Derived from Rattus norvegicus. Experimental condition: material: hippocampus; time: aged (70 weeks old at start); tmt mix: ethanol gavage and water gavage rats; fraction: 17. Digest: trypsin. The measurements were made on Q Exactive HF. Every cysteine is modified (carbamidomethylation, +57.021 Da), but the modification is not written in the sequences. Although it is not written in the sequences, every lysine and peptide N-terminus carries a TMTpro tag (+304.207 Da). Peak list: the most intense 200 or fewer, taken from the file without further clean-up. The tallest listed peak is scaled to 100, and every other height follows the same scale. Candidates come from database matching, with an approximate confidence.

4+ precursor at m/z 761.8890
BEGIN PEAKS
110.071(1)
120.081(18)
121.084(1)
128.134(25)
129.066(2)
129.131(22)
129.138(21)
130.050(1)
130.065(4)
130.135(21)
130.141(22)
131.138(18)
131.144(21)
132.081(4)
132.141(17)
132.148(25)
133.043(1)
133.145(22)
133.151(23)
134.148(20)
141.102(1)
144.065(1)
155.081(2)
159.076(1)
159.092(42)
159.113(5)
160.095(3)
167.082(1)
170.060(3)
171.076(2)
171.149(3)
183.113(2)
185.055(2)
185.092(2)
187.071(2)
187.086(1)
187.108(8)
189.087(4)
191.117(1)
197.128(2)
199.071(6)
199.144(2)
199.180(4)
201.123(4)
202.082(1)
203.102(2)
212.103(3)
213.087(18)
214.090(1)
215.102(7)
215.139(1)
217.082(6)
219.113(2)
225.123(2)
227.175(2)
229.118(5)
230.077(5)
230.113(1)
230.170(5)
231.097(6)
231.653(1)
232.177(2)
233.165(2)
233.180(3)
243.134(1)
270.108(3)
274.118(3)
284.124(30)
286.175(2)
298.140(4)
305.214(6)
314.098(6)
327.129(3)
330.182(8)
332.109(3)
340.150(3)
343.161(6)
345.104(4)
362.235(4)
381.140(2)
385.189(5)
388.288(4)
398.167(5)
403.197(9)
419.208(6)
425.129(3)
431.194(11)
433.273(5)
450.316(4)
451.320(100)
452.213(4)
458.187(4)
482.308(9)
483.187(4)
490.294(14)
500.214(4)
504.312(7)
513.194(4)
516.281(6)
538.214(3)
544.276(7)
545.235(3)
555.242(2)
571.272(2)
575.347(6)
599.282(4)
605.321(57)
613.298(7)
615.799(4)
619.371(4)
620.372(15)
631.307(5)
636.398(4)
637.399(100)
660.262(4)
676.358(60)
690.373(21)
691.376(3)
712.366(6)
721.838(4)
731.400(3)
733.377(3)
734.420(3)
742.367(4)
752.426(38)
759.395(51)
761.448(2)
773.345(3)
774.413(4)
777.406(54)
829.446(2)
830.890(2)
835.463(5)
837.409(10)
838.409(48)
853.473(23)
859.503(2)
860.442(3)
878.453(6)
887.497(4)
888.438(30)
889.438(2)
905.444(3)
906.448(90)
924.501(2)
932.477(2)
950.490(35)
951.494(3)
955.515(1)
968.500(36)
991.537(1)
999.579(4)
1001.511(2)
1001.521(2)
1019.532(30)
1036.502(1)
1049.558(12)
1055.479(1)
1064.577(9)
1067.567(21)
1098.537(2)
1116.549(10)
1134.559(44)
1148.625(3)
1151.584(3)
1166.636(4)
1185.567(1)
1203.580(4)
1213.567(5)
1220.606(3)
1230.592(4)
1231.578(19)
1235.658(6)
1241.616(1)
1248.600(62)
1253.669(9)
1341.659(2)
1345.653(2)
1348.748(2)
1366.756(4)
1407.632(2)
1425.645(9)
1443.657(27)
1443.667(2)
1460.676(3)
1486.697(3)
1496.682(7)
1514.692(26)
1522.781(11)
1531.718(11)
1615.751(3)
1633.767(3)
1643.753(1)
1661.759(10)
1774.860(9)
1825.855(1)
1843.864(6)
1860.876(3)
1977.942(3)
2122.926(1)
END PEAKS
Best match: GQDATELDNPDAFLSVVDTDWK
Confidence: very high
Close rivals: n/a
Modified residues: only the fixed ones | Chemical formula: C122[13C]14H208N28[15N]4O46 | Monoisotopic mass: 3043.5272 Da | Error: -0.1 ppm | Bond coverage: 21 of 21 | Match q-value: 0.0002 | Precursor neutral mass: 3043.527 Da | Residues the ladder does not order: none
Annotated peaks: 451.320 = y1; 637.399 = y2; 906.448 = b6; 1248.600 = b9; 676.358 = b4; 605.321 = b3; 777.406 = b5; 759.395 = b5-H2O; 1134.559 = b8; 159.092 = W immonium; 752.426 = y3; 968.500 = y5; 950.490 = y5-H2O; 888.438 = b6-H2O; 1019.532 = b7; 284.124 = int. PDA; 1443.657 = b11-NH3; 1514.692 = b12-NH3; 128.134 = reporter ion; 132.148 = reporter ion; 853.473 = y4; 133.151 = reporter ion; 133.145 = reporter ion; 129.131 = reporter ion; 130.141 = reporter ion; 129.138 = reporter ion; 130.135 = reporter ion; 1067.567 = y6; 131.144 = reporter ion; 134.148 = reporter ion; 1231.578 = b9-NH3; 131.138 = reporter ion; 120.081 = F immonium; 213.087 = int. PD; 132.141 = reporter ion; 620.372 = y2-NH3; 490.294 = b2; 1049.558 = y6-H2O; 431.194 = int. PDAF; 1531.718 = b12; 1116.549 = b8-H2O; 1661.759 = b13-NH3; 1253.669 = y8; 187.108 = int. SV; 544.276 = int. PDAFL; 215.102 = int. VD; 217.082 = int. DT; 199.071 = int. DT-H2O; 878.453 = a6; 305.214 = intact tag; 1235.658 = y8-H2O; 314.098 = int. DTD-H2O; 343.161 = int. LDN; 231.097 = int. TE; 398.167 = int. NPDA; 631.307 = int. PDAFLS; 229.118 = int. LD; 835.463 = y4-H2O; 230.077 = int. DN; 159.113 = int. SV-CO; 362.235 = b1; 1230.592 = b9-H2O; 189.087 = int. DT-CO; 1166.636 = y7; 201.123 = int. LS; 1366.756 = y9; 1460.676 = b11; 1860.876 = b15-H2O; 160.095 = W immonium iso1; 327.129 = int. DNP; 332.109 = int. DTD; 171.149 = int. VV-CO; 1220.606 = y19++; 212.103 = int. NP; 951.494 = y5-H2O iso1; 734.420 = y3-H2O; 1148.625 = y7-H2O; 286.175 = int. SVV; 183.113 = int. LS-H2O; 889.438 = b6-H2O iso1; 219.113 = int. AF; 1001.521 = b7-H2O; 185.092 = int. PD-CO; 225.123 = int. EL-H2O; 1345.653 = b10; 1348.748 = y9-H2O; 203.102 = int. TE-CO; 199.144 = int. VV; 187.071 = int. DA; 215.139 = int. EL-CO; 121.084 = F immonium iso1; 191.117 = int. AF-CO; 243.134 = int. EL; 991.537 = a7; 159.076 = int. DA-CO; 214.090 = int. PD iso1; 202.082 = int. DN-CO